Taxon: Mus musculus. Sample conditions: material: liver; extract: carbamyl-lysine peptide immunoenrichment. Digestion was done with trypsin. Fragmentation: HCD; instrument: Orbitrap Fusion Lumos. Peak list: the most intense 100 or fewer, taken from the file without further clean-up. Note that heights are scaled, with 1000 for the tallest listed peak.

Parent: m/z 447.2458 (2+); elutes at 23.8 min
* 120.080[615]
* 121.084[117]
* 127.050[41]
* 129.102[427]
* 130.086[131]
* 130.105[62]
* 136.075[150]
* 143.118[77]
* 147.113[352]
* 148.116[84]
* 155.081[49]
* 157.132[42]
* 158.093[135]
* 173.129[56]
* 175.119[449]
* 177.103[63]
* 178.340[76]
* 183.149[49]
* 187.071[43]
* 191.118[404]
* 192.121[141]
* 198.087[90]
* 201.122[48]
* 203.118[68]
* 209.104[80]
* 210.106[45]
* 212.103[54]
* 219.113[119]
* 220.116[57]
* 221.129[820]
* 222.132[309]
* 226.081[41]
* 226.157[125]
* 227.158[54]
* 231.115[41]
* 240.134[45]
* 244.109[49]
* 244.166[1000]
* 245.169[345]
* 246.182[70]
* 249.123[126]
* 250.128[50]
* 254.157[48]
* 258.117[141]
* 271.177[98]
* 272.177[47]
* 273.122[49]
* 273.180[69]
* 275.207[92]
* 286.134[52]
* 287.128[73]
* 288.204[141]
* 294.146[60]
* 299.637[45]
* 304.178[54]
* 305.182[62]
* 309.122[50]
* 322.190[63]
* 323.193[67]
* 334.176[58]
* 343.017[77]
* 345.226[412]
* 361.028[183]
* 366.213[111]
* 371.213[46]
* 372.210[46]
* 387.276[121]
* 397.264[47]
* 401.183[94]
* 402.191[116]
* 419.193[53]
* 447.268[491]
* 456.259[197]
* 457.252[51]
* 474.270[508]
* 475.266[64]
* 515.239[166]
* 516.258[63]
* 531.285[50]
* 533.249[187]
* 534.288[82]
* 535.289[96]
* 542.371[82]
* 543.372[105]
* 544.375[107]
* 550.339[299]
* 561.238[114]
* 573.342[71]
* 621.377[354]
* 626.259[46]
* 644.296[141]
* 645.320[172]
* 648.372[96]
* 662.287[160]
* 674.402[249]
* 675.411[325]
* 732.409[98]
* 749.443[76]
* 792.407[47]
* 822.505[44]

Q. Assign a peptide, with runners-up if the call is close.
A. GSQAYVLR [secure]

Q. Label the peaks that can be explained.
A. 175.12 y1; 288.20 y2; 387.28 y3; 550.34 y4; 621.38 y5; 749.44 y6; 273.12 b3; 158.09 y1-NH3; 271.18 y2-NH3; 732.41 y6-NH3; 127.05 b2-H2O; 136.08 imm Y

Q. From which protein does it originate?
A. Acyl-CoA dehydrogenase family member 11 (Acad11, Q80XL6), residues 61 to 68 (other genes whose proteins hold it: 1).

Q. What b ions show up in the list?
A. b3.

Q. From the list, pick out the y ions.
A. y1, y2, y3, y4, y5 and y6.

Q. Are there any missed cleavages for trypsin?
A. Missed sites: 0.